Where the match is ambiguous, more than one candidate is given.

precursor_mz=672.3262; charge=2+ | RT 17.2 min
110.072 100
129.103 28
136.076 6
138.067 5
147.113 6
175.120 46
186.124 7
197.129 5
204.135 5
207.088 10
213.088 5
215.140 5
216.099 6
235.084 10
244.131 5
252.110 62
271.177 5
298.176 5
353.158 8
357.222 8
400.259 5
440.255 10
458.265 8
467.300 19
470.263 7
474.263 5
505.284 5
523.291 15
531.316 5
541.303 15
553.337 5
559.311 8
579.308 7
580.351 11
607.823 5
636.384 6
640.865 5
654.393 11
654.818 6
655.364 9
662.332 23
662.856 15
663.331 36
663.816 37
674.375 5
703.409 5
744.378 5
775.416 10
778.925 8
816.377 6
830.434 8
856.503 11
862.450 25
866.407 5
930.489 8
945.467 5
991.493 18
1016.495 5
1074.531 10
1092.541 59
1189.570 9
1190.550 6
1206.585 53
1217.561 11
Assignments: 175.120 [y1+ +R]; 662.332 [y6+]; 775.416 [y7+ +L]; 862.450 [y8+ +S]; 991.493 [y9+ +E]; 1092.541 [y10+ +T]; 1206.585 [y11+ +N]; 252.110 [b2+ +HN]; 353.158 [b3+ +T]; 1074.531 [y10-H2O+]; 235.084 [b2-NH3+]; 663.816 [precursor-NH3++]; 216.099 [int. NT]; 110.072 [imm. H]
Possible peptides:
- HNTESLGMAIDR (99%)
Molecular formula: C54H90N18O20S | Precursor error: +5.9 ppm | Cleavages seen: 7 of 11 | Neutral mass: 1342.638 Da

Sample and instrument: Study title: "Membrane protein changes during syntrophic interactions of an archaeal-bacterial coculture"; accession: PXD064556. The study covers Nitratidesulfovibrio vulgaris str. Hildenborough and Methanococcus maripaludis S2. Sample details: material: whole cells; medium: CCMA medium, anaerobic, 37 °C; time: stationary phase. Digestion was done with trypsin. Mass spectrometer Orbitrap Exploris 480, fragmentation HCD.